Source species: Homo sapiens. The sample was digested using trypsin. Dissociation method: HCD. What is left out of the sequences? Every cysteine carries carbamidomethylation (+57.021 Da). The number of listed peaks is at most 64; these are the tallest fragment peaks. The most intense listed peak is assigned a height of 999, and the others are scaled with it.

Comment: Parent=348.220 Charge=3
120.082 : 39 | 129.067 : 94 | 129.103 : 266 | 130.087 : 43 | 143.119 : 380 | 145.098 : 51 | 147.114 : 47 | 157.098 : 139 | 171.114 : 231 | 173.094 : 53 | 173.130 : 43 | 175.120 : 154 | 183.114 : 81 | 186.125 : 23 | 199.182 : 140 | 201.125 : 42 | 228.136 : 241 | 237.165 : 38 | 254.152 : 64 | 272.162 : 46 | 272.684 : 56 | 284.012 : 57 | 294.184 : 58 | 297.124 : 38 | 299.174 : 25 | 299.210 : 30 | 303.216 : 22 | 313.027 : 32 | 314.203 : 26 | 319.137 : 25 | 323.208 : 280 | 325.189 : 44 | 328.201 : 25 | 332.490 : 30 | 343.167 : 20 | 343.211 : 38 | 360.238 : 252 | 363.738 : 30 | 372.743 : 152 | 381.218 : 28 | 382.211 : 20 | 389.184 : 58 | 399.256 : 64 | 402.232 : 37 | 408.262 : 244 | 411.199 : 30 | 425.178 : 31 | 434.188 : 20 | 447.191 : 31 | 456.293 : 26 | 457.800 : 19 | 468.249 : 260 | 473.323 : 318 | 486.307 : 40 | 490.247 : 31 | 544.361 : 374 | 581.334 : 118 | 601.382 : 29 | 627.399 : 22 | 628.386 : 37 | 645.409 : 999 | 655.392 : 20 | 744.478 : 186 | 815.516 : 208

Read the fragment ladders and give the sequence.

Precursor m/z 348.220, charge 3+, neutral mass 1041.638 Da.

y series (read from the C-terminus; start 19.018, water plus a proton):
y1 175.120: +156.102 = R
y2 303.216: +128.096 = K
y3 360.238: +57.022 = G
y4 473.323: +113.085 = L/I
y5 544.361: +71.038 = A
y6 645.409: +101.048 = T
y7 744.478: +99.069 = V
y8 815.516: +71.038 = A
The whole peptide (MH+) lies 227.13 above the last y ion, matching a gap (could be A + R, or L/I + N, or Q + V, in either order)

b ions read from the N-terminal end; the starting point is a proton (1.007):
b(n) 129.067: +128.060 = a gap (could be Q, or A + G, in either order)
b(n) 228.136: +99.069 = V
b(n) 299.174: +71.038 = A

These steps get as far as (128.060 Da)VAVTALGKR, leaving the gaps open. L is written for L/I.

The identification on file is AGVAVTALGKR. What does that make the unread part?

128.060 Da is AG, whose residues add up to 128.059.
The whole peptide comes to 1041.629 Da, against 1041.638 measured.

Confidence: 99%
What each peak is:
129.067	b2
129.103	int GV-CO
143.119	int VA-CO
145.098	int TA-CO
157.098	int GV
171.114	int VA
173.094	int TA
173.130	int VT-CO
175.120	y1
183.114	int VT-H2O
186.125	int GK
201.125	int VT
228.136	b3
237.165	y4++
254.152	int AVT-H2O
272.162	int AVT
272.684	y5++
299.174	b4
299.210	int LGK
303.216	y2
314.203	y6-H2O++
323.208	y6++
343.211	y3-NH3
360.238	y3
363.738	y7-H2O++
372.743	y7++
399.256	y8-H2O++
408.262	y8++
456.293	y4-NH3
457.800	y9++
473.323	y4
486.307	y10++
544.361	y5
627.399	y6-H2O
628.386	y6-NH3
645.409	y6
744.478	y7
815.516	y8